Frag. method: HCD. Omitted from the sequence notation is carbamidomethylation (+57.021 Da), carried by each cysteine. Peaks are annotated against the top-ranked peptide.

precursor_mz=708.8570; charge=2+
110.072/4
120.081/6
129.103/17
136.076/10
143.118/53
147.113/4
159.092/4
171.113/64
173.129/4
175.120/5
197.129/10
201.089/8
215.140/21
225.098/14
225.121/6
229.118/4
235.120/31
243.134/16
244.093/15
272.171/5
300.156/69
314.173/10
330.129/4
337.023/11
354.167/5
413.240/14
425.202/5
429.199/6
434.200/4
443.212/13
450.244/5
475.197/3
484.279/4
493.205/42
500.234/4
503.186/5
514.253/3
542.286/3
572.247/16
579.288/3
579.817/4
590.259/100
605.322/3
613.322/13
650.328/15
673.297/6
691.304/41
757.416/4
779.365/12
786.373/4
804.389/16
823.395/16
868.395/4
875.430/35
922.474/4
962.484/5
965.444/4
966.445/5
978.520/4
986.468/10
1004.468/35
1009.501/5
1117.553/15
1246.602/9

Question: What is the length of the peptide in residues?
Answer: It has 13 residues.

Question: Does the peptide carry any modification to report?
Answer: No modification to report.

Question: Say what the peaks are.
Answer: 493.205: y4, 590.259: y5 +P, 691.304: y6 +T, 804.389: y7 +L, 875.430: y8 +A, 1004.468: y9 +E, 1117.553: y10 +I, 1246.602: y11 +E, 171.113: b2 +AV, 300.156: b3 +E, 413.240: b4 +I, 542.286: b5 +E, 613.322: b6 +A, 475.197: y4-H2O, 572.247: y5-H2O, 673.297: y6-H2O, 786.373: y7-H2O, 986.468: y9-H2O, 143.118: a2, 197.129: int(LT-H2O), 201.089: int(EA), 215.140: int(LT), 225.098: int(HS), 229.118: int(VE), 235.120: int(PH), 243.134: int(EI), 314.173: int(IEA), 443.212: int(EIEA), 110.072: imm H, 136.076: imm Y

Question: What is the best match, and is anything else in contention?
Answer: AVEIEALTPHSSY
Estimated confidence: high, 99%

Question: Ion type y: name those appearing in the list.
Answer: y4, y5, y6, y7, y8, y9, y10 and y11.

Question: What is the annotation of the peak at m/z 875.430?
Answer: The ion y8 gives the peak at m/z 875.430; it corresponds to the last 8 residues (ALTPHSSY), charge 1+.